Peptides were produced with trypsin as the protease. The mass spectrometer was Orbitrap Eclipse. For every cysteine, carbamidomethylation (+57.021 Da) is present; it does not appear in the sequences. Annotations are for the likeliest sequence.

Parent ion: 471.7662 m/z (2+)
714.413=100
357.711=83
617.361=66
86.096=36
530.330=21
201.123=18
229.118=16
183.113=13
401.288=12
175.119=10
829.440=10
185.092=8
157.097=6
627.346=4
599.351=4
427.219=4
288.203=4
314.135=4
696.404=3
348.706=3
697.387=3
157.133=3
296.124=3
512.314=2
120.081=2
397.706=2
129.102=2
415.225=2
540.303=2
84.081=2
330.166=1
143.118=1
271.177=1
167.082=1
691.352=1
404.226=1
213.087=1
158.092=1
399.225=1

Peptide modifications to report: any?
None.

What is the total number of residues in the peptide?
8 residues in total.

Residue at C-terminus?
Arginine (R)

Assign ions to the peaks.
175.119 is y1; 288.203 is y2; 401.288 is y3; 530.330 is y4; 617.361 is y5; 714.413 is y6; 357.711 is y6(2+); 829.440 is y7; 415.225 is y7(2+); 229.118 is b2; 158.092 is y1-NH3; 271.177 is y2-NH3; 512.314 is y4-H2O; 599.351 is y5-H2O; 696.404 is y6-H2O; 697.387 is y6-NH3; 348.706 is y6-H2O(2+); 201.123 is a2; 157.097 is int. PS-CO; 167.082 is int. PS-H2O; 185.092 is int. PS; 213.087 is int. DP; 296.124 is int. PSE-H2O; 314.135 is int. PSE; 330.166 is int. SEL; 427.219 is int. PSEL; 540.303 is int. PSELL; 86.096 is imm(L/I)

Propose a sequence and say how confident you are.
IDPSELLR, probability 0.99

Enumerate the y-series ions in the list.
y1, y2, y3, y4, y5, y6 and y7.

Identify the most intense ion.
mz=714.413; ion=y6; description=the last 6 residues (PSELLR), charge 1+

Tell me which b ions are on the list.
b2.